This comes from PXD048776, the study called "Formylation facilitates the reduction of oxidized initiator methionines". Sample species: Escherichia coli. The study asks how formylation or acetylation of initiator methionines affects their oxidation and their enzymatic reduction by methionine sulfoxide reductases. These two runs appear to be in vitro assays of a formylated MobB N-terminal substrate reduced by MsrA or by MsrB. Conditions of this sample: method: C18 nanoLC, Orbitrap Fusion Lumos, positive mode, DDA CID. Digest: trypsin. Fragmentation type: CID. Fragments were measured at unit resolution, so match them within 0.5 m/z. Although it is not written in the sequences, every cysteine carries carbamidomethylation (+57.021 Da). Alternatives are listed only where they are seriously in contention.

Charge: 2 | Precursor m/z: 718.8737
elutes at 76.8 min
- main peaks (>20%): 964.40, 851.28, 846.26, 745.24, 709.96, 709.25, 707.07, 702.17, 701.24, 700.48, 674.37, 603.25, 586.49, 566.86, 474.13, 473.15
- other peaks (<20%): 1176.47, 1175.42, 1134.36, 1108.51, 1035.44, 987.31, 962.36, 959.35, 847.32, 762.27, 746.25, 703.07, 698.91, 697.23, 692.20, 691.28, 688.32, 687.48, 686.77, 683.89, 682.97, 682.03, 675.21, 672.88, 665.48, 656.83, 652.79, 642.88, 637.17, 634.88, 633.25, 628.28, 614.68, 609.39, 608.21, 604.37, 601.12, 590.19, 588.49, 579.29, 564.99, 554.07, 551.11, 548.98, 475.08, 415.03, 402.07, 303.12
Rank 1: [+26.0157]-YIVALDQGTTSSR, probability 90%
PTMs: an acetaldehyde adduct on the N-terminus | Error: +1.5 ppm | Bonds covered: 7 of 12 | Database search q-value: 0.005 | From protein: Glycerol kinase (glpK, P0A6F4) | Protein positions: 6-18 | Taxon: Escherichia coli
Matched peaks: y(5)+ (551.11), y(6)+ (608.21), y(8)+ (851.28), y(9)+ (964.40), y(10)+ (1035.44), y(11)+ (1134.36), b(2)+ (303.12), b(3)+ (402.07), b(4)+ (473.15), b(11)+ (1175.42), y(6)-H2O+ (590.19), precursor-H2O++ (709.96), b(11)+ 13C (1176.47)